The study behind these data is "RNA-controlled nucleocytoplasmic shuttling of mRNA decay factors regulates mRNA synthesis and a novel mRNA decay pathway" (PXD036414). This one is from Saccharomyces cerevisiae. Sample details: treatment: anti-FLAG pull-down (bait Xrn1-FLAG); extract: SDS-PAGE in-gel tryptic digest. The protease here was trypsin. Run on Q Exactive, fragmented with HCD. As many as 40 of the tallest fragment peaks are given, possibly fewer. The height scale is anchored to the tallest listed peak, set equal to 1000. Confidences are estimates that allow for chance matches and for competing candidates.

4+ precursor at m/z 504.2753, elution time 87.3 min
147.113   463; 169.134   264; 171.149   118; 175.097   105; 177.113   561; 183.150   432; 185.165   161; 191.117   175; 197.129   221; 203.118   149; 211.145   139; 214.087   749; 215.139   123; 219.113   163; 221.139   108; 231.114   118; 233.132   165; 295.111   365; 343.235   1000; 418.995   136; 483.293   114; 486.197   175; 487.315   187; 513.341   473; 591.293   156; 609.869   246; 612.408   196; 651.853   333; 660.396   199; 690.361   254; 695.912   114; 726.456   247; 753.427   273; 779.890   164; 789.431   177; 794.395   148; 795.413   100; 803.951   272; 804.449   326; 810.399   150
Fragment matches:
* 343.235 = y3
* 513.341 = y5
* 147.113 = y1
* 183.150 = int IP-CO
* 295.111 = b2
* 804.449 = y15++ iso1
* 753.427 = y14++
* 803.951 = y15++
* 169.134 = int PV-CO
* 726.456 = y7
* 609.869 = y11++
* 197.129 = int PV
* 660.396 = y12++
* 612.408 = y6
* 779.890 = b14++
* 211.145 = int IP
* 215.139 = int IT
* 231.114 = b2-CH4SO
* 695.912 = y13++
Assignment: FM(ox)ITDATGKH(cam)INVGIPVK
Assignment confidence: 0.35
Also possible: FM(ox)ITDATGK(cam)HINVGIPVK, probability 0.35
Measured neutral mass: 2013.072 Da